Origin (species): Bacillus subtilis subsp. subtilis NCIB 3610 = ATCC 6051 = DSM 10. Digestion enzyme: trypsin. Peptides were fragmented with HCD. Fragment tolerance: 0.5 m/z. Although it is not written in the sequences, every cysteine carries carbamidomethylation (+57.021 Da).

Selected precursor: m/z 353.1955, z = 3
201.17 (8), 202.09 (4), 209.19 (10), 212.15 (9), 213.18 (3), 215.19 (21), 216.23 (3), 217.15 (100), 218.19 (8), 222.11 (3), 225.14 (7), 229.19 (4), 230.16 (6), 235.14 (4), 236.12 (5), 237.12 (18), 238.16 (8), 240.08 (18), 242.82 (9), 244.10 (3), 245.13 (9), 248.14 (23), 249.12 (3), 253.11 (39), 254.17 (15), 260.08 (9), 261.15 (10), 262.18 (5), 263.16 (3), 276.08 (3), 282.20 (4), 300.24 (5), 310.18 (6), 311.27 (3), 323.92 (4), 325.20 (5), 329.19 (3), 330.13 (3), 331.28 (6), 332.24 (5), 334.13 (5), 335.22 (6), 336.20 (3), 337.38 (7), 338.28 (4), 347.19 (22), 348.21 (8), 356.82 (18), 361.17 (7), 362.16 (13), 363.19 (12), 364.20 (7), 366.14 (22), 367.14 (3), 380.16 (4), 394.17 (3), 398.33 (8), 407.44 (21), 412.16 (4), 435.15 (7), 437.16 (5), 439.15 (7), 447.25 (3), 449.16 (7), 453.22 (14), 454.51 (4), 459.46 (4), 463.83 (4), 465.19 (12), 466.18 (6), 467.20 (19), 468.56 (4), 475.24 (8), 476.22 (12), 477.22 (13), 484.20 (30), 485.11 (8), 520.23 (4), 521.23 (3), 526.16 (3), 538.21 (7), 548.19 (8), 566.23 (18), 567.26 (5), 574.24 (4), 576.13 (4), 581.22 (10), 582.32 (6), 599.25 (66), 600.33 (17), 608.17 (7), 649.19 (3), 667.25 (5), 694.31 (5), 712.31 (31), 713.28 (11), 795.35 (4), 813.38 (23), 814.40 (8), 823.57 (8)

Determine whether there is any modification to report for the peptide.
No, none to report.

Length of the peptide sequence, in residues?
Number of residues: 9.

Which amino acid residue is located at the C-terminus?
The residue is lysine (K).

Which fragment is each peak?
217.15 (a2), 242.82 (y4++), 245.13 (b2), 248.14 (y2), 347.19 (y3), 356.82 (y6++), 407.44 (y7++), 467.20 (y4-NH3), 484.20 (y4), 485.11 (y4 13C), 574.24 (b5), 581.22 (y5-H2O), 599.25 (y5), 600.33 (y5 13C), 712.31 (y6), 713.28 (y6 13C), 813.38 (y7), 814.40 (y7 13C)

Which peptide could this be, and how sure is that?
MLTIDHVTK
Certainty: 99%
Also possible: none found

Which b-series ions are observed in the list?
b2 and b5.